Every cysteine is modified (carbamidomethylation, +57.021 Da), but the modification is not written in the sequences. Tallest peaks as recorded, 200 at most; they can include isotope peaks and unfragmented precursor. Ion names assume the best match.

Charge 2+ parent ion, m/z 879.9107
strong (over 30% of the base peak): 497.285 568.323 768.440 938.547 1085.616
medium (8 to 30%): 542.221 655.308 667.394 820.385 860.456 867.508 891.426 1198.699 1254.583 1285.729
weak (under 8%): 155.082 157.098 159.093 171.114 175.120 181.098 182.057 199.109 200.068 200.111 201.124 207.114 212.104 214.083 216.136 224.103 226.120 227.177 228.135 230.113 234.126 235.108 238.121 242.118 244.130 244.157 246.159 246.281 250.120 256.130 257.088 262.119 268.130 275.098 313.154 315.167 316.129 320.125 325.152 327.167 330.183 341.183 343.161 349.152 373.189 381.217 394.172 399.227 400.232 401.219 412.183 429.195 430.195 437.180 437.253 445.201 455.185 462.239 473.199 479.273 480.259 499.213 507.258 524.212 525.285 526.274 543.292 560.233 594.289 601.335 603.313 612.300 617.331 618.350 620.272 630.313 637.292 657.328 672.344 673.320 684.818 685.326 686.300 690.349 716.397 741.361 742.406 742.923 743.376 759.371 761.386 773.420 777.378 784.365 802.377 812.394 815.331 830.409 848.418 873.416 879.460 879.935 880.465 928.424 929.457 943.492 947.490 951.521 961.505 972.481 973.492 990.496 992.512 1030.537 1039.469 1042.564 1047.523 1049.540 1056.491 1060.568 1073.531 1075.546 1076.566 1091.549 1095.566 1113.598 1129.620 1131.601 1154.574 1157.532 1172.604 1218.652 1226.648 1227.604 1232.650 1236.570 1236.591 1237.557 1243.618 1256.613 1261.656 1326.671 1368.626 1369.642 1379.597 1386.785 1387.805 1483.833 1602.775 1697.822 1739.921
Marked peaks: y3+ (429.195), y5+ (686.300), y7+ (928.424), y8+ (1056.491), y9+ (1157.532), y10+ (1254.583), y11+ (1368.626), y11++ (684.818), b1+ (157.098), b2+ (244.130), b9+ (1073.531), y10-H2O+ (1236.570), y10-NH3+ (1237.557), b2-H2O+ (226.120), b3-H2O+ (373.189), a2+ (216.136)
Interpretation: (carb)-LSFNPTQLEEQCHI
Estimated confidence: 40%
Not ruled out: another sequence or form, 60%

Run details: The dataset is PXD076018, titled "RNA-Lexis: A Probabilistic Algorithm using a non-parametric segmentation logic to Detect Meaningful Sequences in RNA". The sample is from Homo sapiens. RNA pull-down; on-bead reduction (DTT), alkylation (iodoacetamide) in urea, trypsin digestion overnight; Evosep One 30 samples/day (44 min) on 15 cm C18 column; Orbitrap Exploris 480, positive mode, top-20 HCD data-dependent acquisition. The protein sample was treated with trypsin for digestion. The data come from Orbitrap Exploris 480. These are deconvoluted peaks, so an ion of higher charge, the precursor included, can appear at its 1+ m/z.